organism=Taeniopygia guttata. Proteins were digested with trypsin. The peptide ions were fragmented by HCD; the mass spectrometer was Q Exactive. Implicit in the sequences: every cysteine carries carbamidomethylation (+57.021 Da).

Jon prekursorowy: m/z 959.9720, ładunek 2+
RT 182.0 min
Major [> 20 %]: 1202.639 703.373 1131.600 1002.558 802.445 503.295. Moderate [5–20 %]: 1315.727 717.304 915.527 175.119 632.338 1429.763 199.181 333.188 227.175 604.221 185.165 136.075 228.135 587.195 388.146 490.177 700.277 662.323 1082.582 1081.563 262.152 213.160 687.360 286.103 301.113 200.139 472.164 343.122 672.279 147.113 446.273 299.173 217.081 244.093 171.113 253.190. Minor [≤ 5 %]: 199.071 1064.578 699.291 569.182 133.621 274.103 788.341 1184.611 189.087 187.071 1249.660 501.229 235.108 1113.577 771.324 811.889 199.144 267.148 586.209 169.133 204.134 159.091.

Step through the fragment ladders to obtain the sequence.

Precursor m/z 959.9720, charge 2+, neutral mass 1917.929 Da.

With water plus a proton (19.018) as the starting point, the y ladder from the C-terminus reads:
y1 175.119: +156.101 = R
y2 262.152: +87.033 = S
y3 333.188: +71.036 = A
y4 446.273: +113.085 = L/I
y5 503.295: +57.022 = G
y6 632.338: +129.043 = E
y7 703.373: +71.035 = A
y8 802.445: +99.072 = V
y9 915.527: +113.082 = L/I
y10 1002.558: +87.031 = S
y11 1131.600: +129.042 = E
y12 1202.639: +71.039 = A
y13 1315.727: +113.088 = L/I
y14 1429.763: +114.036 = N
From the last y ion up to MH+: 489.17 = unidentified residues

b-ion series, N-terminus onward, starting at 1.007 (a proton):
b2 217.081: +216.074 = maybe D + T, or E + S; order not shown
b? 490.177: +273.096 = maybe C(+57.02) + L/I, or S + W; order not shown
b? 604.221: +114.044 = N
b? 717.304: +113.083 = L/I
b? 788.341: +71.037 = A

Reading, N- to C-terminus: [216.074][273.096]NLAESLVAEGLASR (unresolved stretches are given as masses). Leu and Ile weigh the same, so both are written L.

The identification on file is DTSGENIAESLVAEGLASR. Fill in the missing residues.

The gap of 216.074 is DT, calculated 216.075.
The gap of 273.096 is SGE, calculated 273.096.
Total: 1917.928 Da calculated, 1917.929 Da from the precursor.

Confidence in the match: firm
Fragment assignments: 1202.639: y12+ | 703.373: y7+ | 1131.600: y11+ | 1002.558: y10+ | 802.445: y8+ | 503.295: y5+ | 1315.727: y13+ | 717.304: b7+ | 915.527: y9+ | 175.119: y1+ | 632.338: y6+ | 1429.763: y14+ | 333.188: y3+ | 604.221: b6+ | 185.165: internal-LV-CO | 228.135: internal-NI | 587.195: b6-NH3+ | 388.146: internal-SGEN | 490.177: b5+ | 700.277: b7-NH3+ | 262.152: y2+ | 213.160: internal-LV | 286.103: b3-H2O+ | 301.113: internal-GEN | 200.139: internal-NI-CO | 472.164: b5-H2O+ | 343.122: b4-H2O+ | 446.273: y4+ | 299.173: internal-NIA | 217.081: b2+ | 244.093: internal-EN | 171.113: internal-VA | 199.071: b2-H2O+ | 699.291: b7-H2O+ | 274.103: internal-SGE | 788.341: b8+ | 189.087: a2+ | 187.071: internal-GE | 771.324: b8-NH3+ | 586.209: b6-H2O+